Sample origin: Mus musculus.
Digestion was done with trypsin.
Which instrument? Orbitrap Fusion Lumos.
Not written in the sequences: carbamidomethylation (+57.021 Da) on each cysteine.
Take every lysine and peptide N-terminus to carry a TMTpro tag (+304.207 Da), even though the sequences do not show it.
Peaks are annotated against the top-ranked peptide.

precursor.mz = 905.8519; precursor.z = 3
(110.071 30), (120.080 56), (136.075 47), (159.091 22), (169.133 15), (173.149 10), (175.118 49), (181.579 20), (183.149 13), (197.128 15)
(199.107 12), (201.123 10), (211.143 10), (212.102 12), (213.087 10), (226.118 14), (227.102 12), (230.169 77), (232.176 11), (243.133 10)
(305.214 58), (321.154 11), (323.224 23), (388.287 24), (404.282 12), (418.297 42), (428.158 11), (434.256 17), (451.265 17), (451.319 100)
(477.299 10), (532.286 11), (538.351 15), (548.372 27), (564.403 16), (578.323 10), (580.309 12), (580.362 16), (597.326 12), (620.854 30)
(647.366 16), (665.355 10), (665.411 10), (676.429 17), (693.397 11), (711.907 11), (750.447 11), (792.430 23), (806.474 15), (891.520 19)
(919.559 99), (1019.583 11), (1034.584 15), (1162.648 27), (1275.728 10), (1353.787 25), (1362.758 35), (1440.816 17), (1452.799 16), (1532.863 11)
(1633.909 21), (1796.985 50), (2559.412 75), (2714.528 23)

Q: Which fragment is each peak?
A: 919.559 is y7 | 305.214 is whole tag | 1796.985 is b11 | 175.118 is y1 | 136.075 is Imm-Y | 1362.758 is y11 | 620.854 is b6++ | 1162.648 is y9 | 1353.787 is b7 | 1633.909 is y14 | 1440.816 is b8 | 451.265 is y3 | 806.474 is y6 | 1034.584 is y8 | 580.309 is y4 | 693.397 is y5 | 321.154 is y2-NH3 | 711.907 is b8-H2O++ | 1532.863 is y13 | 1275.728 is y10 | 477.299 is b3++

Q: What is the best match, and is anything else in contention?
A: SKEETGISLQDLLLEIYR
Certainty: confident

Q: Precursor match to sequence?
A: Calculation gives m/z 905.8523, hence an error of -0.5 ppm.

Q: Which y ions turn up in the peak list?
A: y1, y3, y4, y5, y6, y7, y8, y9, y10, y11, y13 and y14.

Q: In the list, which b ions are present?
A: b3, b6, b7, b8 and b11.